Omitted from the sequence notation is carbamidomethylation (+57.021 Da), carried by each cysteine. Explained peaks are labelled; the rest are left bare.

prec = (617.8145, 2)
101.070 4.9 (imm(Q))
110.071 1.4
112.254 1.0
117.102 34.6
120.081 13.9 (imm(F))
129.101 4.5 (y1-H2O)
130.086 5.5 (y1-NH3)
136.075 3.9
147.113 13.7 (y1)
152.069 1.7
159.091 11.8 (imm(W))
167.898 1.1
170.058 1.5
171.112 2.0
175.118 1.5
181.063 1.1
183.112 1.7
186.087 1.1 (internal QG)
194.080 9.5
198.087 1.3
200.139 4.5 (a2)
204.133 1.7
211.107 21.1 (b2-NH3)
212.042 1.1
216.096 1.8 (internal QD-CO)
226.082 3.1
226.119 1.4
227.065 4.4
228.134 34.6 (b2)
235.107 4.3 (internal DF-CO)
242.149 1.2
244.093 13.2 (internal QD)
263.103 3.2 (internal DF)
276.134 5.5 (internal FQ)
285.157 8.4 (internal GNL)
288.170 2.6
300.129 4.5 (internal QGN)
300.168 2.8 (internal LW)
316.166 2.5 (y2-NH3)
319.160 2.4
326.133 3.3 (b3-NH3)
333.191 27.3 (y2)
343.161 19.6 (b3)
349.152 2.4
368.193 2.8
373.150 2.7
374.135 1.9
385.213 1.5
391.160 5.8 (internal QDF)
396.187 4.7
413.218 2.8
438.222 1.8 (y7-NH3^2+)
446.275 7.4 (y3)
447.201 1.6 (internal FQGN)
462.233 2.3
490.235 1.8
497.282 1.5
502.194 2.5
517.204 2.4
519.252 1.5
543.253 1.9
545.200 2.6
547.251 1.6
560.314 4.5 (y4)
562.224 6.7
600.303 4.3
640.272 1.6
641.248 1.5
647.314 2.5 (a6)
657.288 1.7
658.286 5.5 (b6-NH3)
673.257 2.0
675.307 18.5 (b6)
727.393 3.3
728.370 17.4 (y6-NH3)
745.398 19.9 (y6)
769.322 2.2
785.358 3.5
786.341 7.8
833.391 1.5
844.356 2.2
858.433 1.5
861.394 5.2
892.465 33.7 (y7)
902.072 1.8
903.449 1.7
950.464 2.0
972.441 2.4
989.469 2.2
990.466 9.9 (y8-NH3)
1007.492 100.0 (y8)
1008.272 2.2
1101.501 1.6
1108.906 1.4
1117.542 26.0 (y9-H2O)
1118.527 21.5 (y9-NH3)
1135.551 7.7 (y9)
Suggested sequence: VQDFQGNLWK
Posterior probability: 99%
PTMs: none | Chemical formula: C57H83N15O16 | Calculated mass: 1233.6142 Da | Error: +0.2 ppm | Explained intensity: 74% | Cleavages seen: 8 of 9 | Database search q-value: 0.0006 | Neutral mass: 1233.614 Da | Order not fixed by the main ion series: Q5-G6

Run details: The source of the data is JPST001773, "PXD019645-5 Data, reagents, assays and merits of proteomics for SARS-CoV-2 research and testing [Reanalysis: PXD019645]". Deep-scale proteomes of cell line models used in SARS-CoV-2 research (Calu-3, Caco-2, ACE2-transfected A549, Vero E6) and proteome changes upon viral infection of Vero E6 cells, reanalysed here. The protease here was trypsin. Acquisition instrument: Orbitrap Fusion Lumos.